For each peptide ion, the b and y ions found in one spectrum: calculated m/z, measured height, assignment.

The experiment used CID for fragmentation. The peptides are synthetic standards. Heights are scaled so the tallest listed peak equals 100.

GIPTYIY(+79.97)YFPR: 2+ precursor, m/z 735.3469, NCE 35
1299.581(1) y_9
1198.522(2) b_9
1101.480(3) y_7
938.417(5) y_6
825.333(4) y_5
650.294(100) y_9²⁺
645.361(2) b_6
582.303(1) y_4
532.277(2) b_5
419.240(1) y_3
272.172(1) y_2

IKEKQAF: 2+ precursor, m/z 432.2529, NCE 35
750.414(12) y_6
698.420(21) b_6
627.382(8) b_5
622.320(100) y_5
499.324(6) b_4
493.277(12) y_4
375.711(49) y_6²⁺
371.229(10) b_3
365.182(6) y_3
349.713(31) b_6²⁺
314.195(1) b_5²⁺
242.186(19) b_2
237.123(9) y_2
166.086(22) y_1

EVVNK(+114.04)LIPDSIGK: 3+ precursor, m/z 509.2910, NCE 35
910.536(3) b_7
797.452(5) b_6
729.414(5) y_7
649.377(3) y_11²⁺
616.330(100) y_6
599.843(1) y_10²⁺
519.277(1) y_5
455.771(31) b_7²⁺
442.230(13) b_4
399.229(5) b_6²⁺
365.211(4) y_7²⁺
328.187(1) b_3
308.669(29) y_6²⁺

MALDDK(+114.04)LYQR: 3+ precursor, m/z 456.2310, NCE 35
901.445(1) b_7
788.361(3) b_6
618.323(63) y_9²⁺
596.787(3) b_9²⁺
582.804(100) y_8²⁺
579.325(13) y_4
546.223(7) b_5
532.758(3) b_8²⁺
526.262(16) y_7²⁺
468.749(6) y_6²⁺
466.241(36) y_3
431.196(6) b_4
411.235(14) y_5²⁺
394.684(5) b_6²⁺
316.169(4) b_3
303.178(11) y_2
290.166(3) y_4²⁺
233.624(3) y_3²⁺
203.085(12) b_2
175.119(13) y_1

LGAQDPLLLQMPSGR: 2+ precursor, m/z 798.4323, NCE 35
1421.746(1) b_14
1364.724(1) b_13
1226.656(24) y_11
1180.639(41) b_11
1111.629(100) y_10
1049.599(27) b_10
1014.576(5) y_9
921.540(27) b_9
901.492(22) y_8
808.456(22) b_8
788.408(63) y_7
741.890(4) y_14²⁺
713.380(5) y_13²⁺
695.372(15) b_7
677.861(8) y_12²⁺
675.324(43) y_6
613.832(2) y_11²⁺
582.288(2) b_6
556.318(5) y_10²⁺
547.266(43) y_5
485.235(26) b_5
416.225(54) y_4
370.208(4) b_4
319.172(1) y_3

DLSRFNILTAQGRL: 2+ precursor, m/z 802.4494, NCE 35
1259.674(3) b_11
1132.647(10) y_10
1131.616(4) b_10
1060.579(3) b_9
985.579(5) y_9
959.531(6) b_8
871.536(4) y_8
846.447(4) b_7
758.452(16) y_7
744.936(100) y_13²⁺
736.902(18) b_13²⁺
733.363(7) b_6
688.394(18) y_12²⁺
645.368(8) y_6
644.878(1) y_11²⁺
619.320(1) b_5
544.320(3) y_5
473.283(2) y_4
472.251(3) b_4

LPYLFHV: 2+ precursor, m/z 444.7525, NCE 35
775.414(12) y_6
771.419(8) b_6
678.361(27) y_5
634.360(1) b_5
515.298(6) y_4
487.292(2) b_4
402.214(7) y_3
388.211(100) y_6²⁺
386.213(18) b_6²⁺
374.207(4) b_3
339.684(9) y_5²⁺
255.145(2) y_2
211.144(8) b_2

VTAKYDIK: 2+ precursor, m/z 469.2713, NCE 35
838.467(8) y_7
791.430(24) b_7
737.419(47) y_6
678.346(100) b_6
666.382(11) y_5
563.319(4) b_5
538.287(16) y_4
419.737(45) y_7²⁺
400.255(4) b_4
396.219(1) b_7²⁺
375.224(3) y_3
369.213(19) y_6²⁺
272.160(2) b_3
260.197(62) y_2
201.123(9) b_2
200.631(3) b_4²⁺
147.113(9) y_1

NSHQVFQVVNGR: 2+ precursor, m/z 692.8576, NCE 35
1210.596(1) b_11
1183.633(1) y_10
1153.575(1) b_10
1046.574(21) y_9
1039.532(6) b_9
940.464(7) b_8
918.516(27) y_8
841.395(4) b_7
819.447(34) y_7
713.337(4) b_6
672.379(12) y_6
635.836(8) y_11²⁺
592.320(100) y_10²⁺
577.291(4) b_10²⁺
566.268(13) b_5
544.320(42) y_5
523.791(2) y_9²⁺
520.270(2) b_9²⁺
467.200(9) b_4
445.252(11) y_4
346.183(8) y_3
339.141(4) b_3
232.140(1) y_2

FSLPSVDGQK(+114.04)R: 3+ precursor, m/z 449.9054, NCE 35
746.372(1) b_7
717.364(4) y_5
631.345(2) b_6
602.337(6) y_4
600.820(25) y_10²⁺
557.304(71) y_9²⁺
545.315(2) y_3
532.277(2) b_5
500.762(100) y_8²⁺
417.257(4) y_2
408.720(2) y_6²⁺
359.186(8) y_5²⁺
348.192(2) b_3
301.672(10) y_4²⁺
235.108(11) b_2

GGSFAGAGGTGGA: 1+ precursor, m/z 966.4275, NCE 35
909.406(4) y_12
877.380(96) b_12
852.385(34) y_11
820.358(26) b_11
765.353(25) y_10
763.337(34) b_10
662.289(8) b_9
618.284(70) y_9
605.268(22) b_8
548.246(26) b_7
547.247(100) y_8
490.226(3) y_7
419.188(22) y_6